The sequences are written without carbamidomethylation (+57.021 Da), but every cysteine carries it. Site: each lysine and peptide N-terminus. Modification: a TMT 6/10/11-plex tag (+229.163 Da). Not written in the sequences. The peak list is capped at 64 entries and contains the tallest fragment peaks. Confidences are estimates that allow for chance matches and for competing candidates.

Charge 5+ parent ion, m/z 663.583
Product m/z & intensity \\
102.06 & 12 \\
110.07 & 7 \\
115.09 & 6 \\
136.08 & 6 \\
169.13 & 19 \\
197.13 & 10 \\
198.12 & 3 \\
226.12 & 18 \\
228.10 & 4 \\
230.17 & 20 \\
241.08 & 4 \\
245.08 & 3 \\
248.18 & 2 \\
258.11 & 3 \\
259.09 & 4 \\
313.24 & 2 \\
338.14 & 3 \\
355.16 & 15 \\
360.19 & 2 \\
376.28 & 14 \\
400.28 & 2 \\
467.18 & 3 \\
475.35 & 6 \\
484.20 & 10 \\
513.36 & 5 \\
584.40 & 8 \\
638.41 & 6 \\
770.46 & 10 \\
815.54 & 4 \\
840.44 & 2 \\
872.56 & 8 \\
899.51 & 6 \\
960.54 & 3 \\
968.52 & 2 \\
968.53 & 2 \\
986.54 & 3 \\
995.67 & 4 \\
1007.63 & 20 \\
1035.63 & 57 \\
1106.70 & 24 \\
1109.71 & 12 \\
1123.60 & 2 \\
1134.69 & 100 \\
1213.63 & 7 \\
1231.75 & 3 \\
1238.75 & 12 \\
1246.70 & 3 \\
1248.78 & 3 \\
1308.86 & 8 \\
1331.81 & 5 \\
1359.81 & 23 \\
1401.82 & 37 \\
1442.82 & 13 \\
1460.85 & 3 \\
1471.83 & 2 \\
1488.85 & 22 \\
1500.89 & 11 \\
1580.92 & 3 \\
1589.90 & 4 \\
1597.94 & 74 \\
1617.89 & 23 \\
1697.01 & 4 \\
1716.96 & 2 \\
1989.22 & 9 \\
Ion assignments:
y1: 376.28
y2: 475.35
y3: 638.41
y4: 995.67
y5: 1109.71
y6: 1238.75
y7: 1401.82
y8: 1500.89
y9: 1597.94
y10: 1697.01
b3: 815.54
b4: 872.56
b5: 1035.63
b6: 1134.69
b7: 1231.75
b8: 1359.81
b9: 1488.85
b10: 1617.89
b11: 1716.96
y9-NH3: 1580.92
b9-NH3: 1471.83
a5: 1007.63
a6: 1106.70
a8: 1331.81
a9: 1460.85
a10: 1589.90
VP-CO internal: 169.13
VP internal: 197.13
PQ-CO internal: 198.12
PQ internal: 226.12
EE-H2O internal: 241.08
QE internal: 258.11
EE internal: 259.09
PQE internal: 355.16
YVP internal: 360.19
PQEE internal: 484.20
PVYENK internal: 960.54
immonium E: 102.06
immonium Y: 136.08
cleaved tag: 230.17
Ranked matches:
- VKEGYVPQEEVPVYENKYVK (0.99)
Mods: only the fixed ones
Cleavages seen: 17 of 19
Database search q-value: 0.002
Protein's organism: Homo sapiens
Neutral mass: 3312.879 Da

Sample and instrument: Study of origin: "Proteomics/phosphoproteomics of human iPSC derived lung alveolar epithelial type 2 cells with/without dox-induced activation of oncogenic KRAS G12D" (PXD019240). Sample source (organism): Homo sapiens. Protease for the digest: trypsin. The mass spectrometer used for acquisition was Q Exactive HF-X. Fragment peaks have been charge-reduced to 1+ wherever their charge could be determined.